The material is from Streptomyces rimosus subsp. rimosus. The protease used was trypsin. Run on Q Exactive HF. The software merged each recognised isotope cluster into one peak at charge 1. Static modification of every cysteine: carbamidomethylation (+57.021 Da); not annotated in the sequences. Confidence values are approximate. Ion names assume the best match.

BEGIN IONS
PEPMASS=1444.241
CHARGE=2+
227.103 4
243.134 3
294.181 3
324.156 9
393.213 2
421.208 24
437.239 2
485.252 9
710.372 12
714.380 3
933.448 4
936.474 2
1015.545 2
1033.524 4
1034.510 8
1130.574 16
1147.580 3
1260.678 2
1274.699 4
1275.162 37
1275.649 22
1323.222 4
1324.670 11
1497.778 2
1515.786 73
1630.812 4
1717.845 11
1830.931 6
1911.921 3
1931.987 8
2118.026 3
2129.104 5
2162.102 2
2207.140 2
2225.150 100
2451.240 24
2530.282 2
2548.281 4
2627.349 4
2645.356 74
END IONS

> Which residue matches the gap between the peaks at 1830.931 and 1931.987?
That is a gap of 101.056, so it matches threonine (T) (residue mass 101.048).

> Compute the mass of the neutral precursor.
That works out to 2886.467 Da: (m/z − 1.00728) × 2.

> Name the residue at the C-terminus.
Arginine (R).

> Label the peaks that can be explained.
485.25 -> y3 +FYR, 933.45 -> y7, 1147.58 -> y9 +LT, 1515.79 -> y13, 1630.81 -> y14 +D, 1717.85 -> y15 +S, 1830.93 -> y16 +L, 1931.99 -> y17 +T, 2225.15 -> y20 +PPV, 2451.24 -> y22 +PE, 2548.28 -> y23 +P, 2645.36 -> y24 +P, 243.13 -> b2 +IE, 437.24 -> b4 +PP, 1497.78 -> y13-H2O, 2207.14 -> y20-H2O, 2530.28 -> y23-H2O, 2627.35 -> y24-H2O, 227.10 -> internal EP, 294.18 -> internal PPV, 324.16 -> internal EPP, 421.21 -> internal EPPP

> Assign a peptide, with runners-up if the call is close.
IEPPPEPPVTLSDPSALLTGYLDFYR, probability 99%

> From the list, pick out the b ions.
b2 and b4.

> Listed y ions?
y3, y7, y9, y13, y14, y15, y16, y17, y20, y22, y23 and y24.

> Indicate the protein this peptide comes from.
DinB superfamily protein (SRIMR7_37165, A0ABY3ZDD3), residues 5 to 30.

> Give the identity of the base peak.
The signal at m/z 2225.150 is annotated y20: the last 20 residues (PPVTLSDPSALLTGYLDFYR), charge 1+.